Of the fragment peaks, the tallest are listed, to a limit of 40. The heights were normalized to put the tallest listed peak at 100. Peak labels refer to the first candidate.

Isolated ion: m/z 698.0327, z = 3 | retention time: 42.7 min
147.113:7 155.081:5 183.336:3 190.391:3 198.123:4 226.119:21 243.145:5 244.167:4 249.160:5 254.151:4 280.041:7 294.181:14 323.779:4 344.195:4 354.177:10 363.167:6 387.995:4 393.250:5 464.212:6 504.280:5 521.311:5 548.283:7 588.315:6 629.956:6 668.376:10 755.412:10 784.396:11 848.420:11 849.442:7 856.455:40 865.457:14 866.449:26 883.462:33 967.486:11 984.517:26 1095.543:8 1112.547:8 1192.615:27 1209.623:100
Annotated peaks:
y1: 147.113
y2: 294.181
y3: 393.250
y4: 521.311
y5: 668.376
y6: 755.412
y7: 856.455
y8: 984.517
y10: 1209.623
b3: 344.195
b8: 784.396
b9: 883.462
y4-NH3: 504.280
y8-NH3: 967.486
y9-NH3: 1095.543
y9-NH3++: 548.283
y10-NH3: 1192.615
b2-H2O: 198.123
b9-H2O: 865.457
b9-NH3: 866.449
int(PG): 155.081
int(PQ): 226.119
int(PGV): 254.151
int(PQQ): 354.177
int(SFQ): 363.167
int(QTSF): 464.212
Proposed sequence: SKQANTPGVPQQTSFQVFK 99%
Molecular formula: C93H146N26O29
Precursor error: +0.7 ppm
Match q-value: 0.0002
Protein: Mitochondrial thiamine pyrophosphate carrier 1 (YHM2, Q59NH3)
Taxon: Candida albicans
Precursor neutral mass: 2091.076 Da
Residues the ladder does not order: S1-Q3, A4-G8, P10-Q11

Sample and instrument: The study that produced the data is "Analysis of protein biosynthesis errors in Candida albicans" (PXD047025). Organism of origin: Candida albicans. The sample: strain: T0; genotype: wild type; material: cells; medium: YPD; time: exponential phase (OD 1.0-1.5). Protease used: trypsin. Measured on Q Exactive.